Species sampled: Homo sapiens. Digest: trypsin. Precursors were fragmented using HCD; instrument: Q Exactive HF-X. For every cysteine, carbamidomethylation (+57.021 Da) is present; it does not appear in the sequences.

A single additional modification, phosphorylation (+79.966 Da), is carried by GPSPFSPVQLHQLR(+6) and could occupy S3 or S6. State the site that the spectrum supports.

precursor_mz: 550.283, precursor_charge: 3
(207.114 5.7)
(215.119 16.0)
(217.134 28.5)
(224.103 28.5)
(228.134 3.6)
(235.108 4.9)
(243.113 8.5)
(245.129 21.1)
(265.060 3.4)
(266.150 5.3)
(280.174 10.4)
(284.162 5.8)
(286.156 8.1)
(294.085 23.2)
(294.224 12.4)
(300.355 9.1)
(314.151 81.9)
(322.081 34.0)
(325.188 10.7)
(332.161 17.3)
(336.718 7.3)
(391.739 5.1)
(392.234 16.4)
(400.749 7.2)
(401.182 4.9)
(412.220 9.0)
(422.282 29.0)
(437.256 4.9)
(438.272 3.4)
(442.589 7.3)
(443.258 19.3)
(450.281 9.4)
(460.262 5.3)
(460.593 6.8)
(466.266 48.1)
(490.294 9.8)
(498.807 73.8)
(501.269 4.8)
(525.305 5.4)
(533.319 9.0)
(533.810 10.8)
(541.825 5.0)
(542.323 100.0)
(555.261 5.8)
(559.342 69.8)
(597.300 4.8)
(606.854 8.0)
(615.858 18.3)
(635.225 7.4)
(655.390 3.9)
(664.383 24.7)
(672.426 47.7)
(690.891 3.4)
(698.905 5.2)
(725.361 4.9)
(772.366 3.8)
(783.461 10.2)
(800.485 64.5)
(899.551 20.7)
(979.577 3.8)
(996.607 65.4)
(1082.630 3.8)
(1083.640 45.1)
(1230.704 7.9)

S3 is the site: GPS(ph)PFSPVQLHQLR(+6). Looking at b3 at 322.081, y11^2 at 664.383 and y9 at 1083.640, the match is with S3, not with S6.

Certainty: 99%
Fragment matches: 207.114 int(FS-28) | 217.134 int(PF-28) | 224.103 b3-98 | 228.134 int(VQ) | 235.108 int(FS) | 245.129 int(PF) | 265.060 int(PS(ph)) | 266.150 int(SPV-18) | 280.174 y4^2 | 284.162 int(SPV) | 294.085 a3 | 294.224 y2 | 314.151 int(PFS-18) | 322.081 b3 | 325.188 int(PVQ) | 332.161 int(PFS) | 336.718 y5^2 | 392.234 y6-17^2 | 400.749 y6^2 | 412.220 int(SPVQ) | 422.282 y3 | 438.272 int(PVQL) | 443.258 y11^3 | 450.281 y7^2 | 490.294 y8-17^2 | 498.807 y8^2 | 533.319 y9-18^2 | 533.810 y9-17^2 | 542.323 y9^2 | 555.261 b6-98 | 559.342 y4 | 606.854 y10-18^2 | 615.858 y10^2 | 635.225 b6-18 | 664.383 y11^2 | 672.426 y5 | 783.461 y6-17 | 800.485 y6 | 899.551 y7 | 979.577 y8-17 | 996.607 y8 | 1083.640 y9 | 1230.704 y10